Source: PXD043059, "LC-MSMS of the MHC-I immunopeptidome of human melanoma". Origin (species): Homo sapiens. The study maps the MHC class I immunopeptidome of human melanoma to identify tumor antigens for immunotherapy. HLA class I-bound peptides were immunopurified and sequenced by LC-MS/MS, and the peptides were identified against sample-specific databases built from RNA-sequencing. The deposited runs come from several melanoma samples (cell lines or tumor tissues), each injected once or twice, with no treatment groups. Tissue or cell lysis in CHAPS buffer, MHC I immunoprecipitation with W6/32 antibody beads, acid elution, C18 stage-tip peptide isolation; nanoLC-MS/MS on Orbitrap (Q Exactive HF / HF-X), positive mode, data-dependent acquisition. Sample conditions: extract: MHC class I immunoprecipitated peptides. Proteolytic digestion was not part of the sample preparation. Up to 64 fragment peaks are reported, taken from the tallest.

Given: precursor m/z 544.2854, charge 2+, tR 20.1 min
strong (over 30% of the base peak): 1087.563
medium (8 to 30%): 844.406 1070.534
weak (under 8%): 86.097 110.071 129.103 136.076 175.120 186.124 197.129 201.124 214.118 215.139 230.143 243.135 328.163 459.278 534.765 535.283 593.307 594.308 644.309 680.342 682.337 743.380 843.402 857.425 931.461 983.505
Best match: NVNVSDRAGR [90%]
Mods: none
Formula: C42H74N18O16
Calculated monoisotopic mass: 1086.5530 Da
Matched intensity: 68%
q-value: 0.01
From protein: Serine/threonine-protein phosphatase 6 regulatory ankyrin repeat subunit A (ANKRD28, O15084)
Observed mass: 1086.556 Da
Peaks accounted for: {"1087.563": "p", "186.124": "a2", "857.425": "y8-NH3", "175.120": "y1", "535.283": "p-H2O++", "214.118": "b2", "644.309": "y6-NH3", "459.278": "y4", "328.163": "b3", "743.380": "y7-NH3"}